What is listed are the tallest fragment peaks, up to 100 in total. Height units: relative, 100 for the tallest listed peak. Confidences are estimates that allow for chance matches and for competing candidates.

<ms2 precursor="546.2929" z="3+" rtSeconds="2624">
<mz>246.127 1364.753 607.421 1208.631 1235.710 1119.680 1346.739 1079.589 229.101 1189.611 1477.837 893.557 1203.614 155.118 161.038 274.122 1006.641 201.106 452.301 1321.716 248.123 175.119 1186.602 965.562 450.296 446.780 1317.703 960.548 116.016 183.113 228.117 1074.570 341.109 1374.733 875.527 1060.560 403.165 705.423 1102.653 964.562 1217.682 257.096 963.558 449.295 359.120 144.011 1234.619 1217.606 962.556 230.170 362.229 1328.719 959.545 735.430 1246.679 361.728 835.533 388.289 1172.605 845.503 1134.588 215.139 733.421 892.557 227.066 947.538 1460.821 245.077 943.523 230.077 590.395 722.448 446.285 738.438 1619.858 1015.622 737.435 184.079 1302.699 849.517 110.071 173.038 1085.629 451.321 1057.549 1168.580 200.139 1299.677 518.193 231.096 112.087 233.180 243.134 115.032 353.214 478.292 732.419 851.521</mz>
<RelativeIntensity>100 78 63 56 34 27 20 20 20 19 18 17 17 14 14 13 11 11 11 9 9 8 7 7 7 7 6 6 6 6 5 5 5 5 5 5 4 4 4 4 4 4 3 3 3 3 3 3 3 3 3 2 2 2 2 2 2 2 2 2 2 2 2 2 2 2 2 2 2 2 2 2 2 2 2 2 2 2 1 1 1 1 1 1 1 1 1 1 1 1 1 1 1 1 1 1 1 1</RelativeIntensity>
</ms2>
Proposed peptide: C(+57.02)LEDNLGIDK(+304.21)R (confidence 0.99)
Monoisotopic mass: 1635.8575 Da | Precursor mass error: -0.4 ppm | Explained intensity: 33% | Cleavages seen: 8 of 10 | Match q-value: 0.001 | Measured neutral mass: 1635.857 Da
Fragment matches:
a2	246.127
y2	607.421
y7	1119.680
b2	274.122
y1	175.119
y5 2+	446.780
int(EDN-H2O)	341.109
y5-NH3	875.527
b3	403.165
y3-NH3	705.423
y7-NH3	1102.653
y8-NH3	1217.682
int(EDN)	359.120
y3 2+	361.728
y4	835.533
y5	892.557
y2-NH3	590.395
y3	722.448
b4	518.193
imm(R-NH3)	112.087
y3-NH3 2+	353.214

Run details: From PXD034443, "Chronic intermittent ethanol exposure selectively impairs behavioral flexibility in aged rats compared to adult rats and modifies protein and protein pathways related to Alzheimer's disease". Sample: Rattus norvegicus. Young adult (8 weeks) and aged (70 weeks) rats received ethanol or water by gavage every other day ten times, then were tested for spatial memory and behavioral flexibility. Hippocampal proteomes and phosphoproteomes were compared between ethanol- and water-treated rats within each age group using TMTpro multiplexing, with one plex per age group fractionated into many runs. Sample details: material: hippocampus; time: young adult (8 weeks old at start); tmt mix: ethanol gavage and water gavage rats; fraction: 13. Proteolysis: trypsin. Acquisition was done on Q Exactive HF.